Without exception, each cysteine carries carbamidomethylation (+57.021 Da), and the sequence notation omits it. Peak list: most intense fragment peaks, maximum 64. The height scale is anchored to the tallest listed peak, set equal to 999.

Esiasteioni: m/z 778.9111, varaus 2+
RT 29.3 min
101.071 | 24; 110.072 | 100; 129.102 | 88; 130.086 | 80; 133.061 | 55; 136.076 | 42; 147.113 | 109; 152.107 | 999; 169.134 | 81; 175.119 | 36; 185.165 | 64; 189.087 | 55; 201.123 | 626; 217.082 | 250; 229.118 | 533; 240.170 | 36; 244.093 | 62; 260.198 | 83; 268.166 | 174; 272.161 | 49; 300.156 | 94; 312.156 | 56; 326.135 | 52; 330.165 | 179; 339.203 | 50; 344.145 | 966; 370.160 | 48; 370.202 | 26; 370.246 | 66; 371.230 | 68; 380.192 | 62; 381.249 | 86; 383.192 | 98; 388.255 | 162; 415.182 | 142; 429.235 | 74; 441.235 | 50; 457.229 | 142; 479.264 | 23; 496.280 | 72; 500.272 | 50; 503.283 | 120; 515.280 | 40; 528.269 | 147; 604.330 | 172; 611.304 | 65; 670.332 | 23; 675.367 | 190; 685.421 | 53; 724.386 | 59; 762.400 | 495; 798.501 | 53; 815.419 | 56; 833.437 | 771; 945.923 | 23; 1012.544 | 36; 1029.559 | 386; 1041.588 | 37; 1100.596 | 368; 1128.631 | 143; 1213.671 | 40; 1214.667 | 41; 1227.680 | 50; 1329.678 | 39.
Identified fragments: y1 (147.113), y2 (260.198), y3 (388.255), y4 (503.283), y5 (604.330), y6 (675.367), y7 (762.400), y8 (833.437), y9 (1029.559), y9(2+) (515.280), y10 (1100.596), y11 (1213.671), b2 (229.118), b3 (344.145), b4 (457.229), b5 (528.269), b6 (724.386), y1-H2O (129.102), y1-NH3 (130.086), y3-H2O (370.246), y3-NH3 (371.230), y8-H2O (815.419), b3-H2O (326.135), a2 (201.123), a4 (429.235), a5 (500.272), internal-TD-CO (189.087), internal-TD (217.082), internal-AK[Crotonyl]-CO (240.170), internal-DQ (244.093), internal-AK[Crotonyl] (268.166), internal-DLA (300.156), internal-AK[Crotonyl]A (339.203), internal-LAK[Crotonyl] (381.249), internal-DLAK[Crotonyl] (496.280), Q immonium (101.071), y11 iso1 (1214.667)
Putative peptide: DLDLAK[Crotonyl]ASATDQLK [99%]
Modifications: crotonylation on K6
Precursor mass error: -1.1 ppm
Explained intensity: 72%
Bond coverage: 12 of 13
Source protein: ATP synthase subunit b (atpF, P0ABA2)
Protein's organism: Escherichia coli
Precursor neutral mass: 1555.808 Da
Order taken from the database: D1-L2

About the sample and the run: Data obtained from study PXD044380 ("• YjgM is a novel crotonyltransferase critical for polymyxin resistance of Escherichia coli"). Source organism: Escherichia coli. The sample: material: whole-cell protein; genotype: wild type; extract: crotonyl-lysine peptide enrichment. Peptides were generated by digestion with trypsin. MS/MS on Q Exactive, fragmentation by HCD.